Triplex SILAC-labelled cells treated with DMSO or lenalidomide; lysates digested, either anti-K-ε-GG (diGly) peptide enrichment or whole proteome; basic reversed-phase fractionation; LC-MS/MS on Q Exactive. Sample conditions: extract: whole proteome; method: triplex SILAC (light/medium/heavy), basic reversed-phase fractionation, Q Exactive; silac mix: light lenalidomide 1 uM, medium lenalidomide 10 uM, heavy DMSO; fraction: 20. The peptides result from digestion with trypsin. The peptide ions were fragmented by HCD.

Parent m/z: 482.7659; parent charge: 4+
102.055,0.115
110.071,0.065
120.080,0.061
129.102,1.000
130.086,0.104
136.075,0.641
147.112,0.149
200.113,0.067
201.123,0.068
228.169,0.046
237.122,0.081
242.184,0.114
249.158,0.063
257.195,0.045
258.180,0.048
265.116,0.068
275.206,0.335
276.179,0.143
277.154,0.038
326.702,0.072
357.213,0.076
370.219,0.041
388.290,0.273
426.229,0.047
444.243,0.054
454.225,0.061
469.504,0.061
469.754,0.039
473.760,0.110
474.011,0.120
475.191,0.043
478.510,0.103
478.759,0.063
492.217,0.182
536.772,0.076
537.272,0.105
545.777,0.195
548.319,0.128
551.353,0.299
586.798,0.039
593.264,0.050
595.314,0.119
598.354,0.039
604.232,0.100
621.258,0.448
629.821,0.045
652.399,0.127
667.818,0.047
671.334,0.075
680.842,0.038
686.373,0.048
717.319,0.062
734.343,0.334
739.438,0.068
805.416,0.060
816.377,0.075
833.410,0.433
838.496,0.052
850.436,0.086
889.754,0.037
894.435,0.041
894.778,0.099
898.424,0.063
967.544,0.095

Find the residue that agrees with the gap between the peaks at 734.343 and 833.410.
Difference 99.067, in line with valine (V) (residue mass 99.068).

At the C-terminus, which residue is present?
The residue is lysine (K).

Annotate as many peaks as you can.
147.112 (y1), 275.206 (y2), 388.290 (y3), 551.353 (y4), 276.179 (y4^2+), 652.399 (y5), 326.702 (y5^2+), 739.438 (y6), 370.219 (y6^2+), 838.496 (y7), 967.544 (y8), 548.319 (y9^2+), 200.113 (b1), 492.217 (b3), 621.258 (b4), 734.343 (b5), 833.410 (b6), 545.777 (b8^2+), 595.314 (b9^2+), 129.102 (y1-H2O), 130.086 (y1-NH3), 257.195 (y2-H2O), 258.180 (y2-NH3), 475.191 (b3-NH3), 604.232 (b4-NH3), 717.319 (b5-NH3), 816.377 (b6-NH3), 536.772 (b8-H2O^2+), 586.798 (b9-NH3^2+), 629.821 (b10-H2O^2+), 680.842 (b11-NH3^2+), 593.264 (a4), 805.416 (a6), 478.510 (precursor-NH3^4+), 228.169 (int VK), 237.122 (int TY-CO), 242.184 (int IK), 249.158 (int YI-CO), 265.116 (int TY), 277.154 (int YI), 357.213 (int VKE), 444.243 (int KEVS), 102.055 (imm(E)), 136.075 (imm(Y)), 478.759 (precursor-NH3^4+ isotope)

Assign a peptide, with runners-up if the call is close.
- (carb)-RYEEIVKEVSTYIKK (prob. 99%)

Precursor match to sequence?
Calculated m/z 482.7676 implies an error of -3.6 ppm.

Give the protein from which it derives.
Elongation factor 1-alpha 1 (EEF1A1, P68104), residues 166 to 180; the same sequence is also encoded elsewhere (other genes: 1).

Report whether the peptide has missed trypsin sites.
3 (after R1, K7 and K14).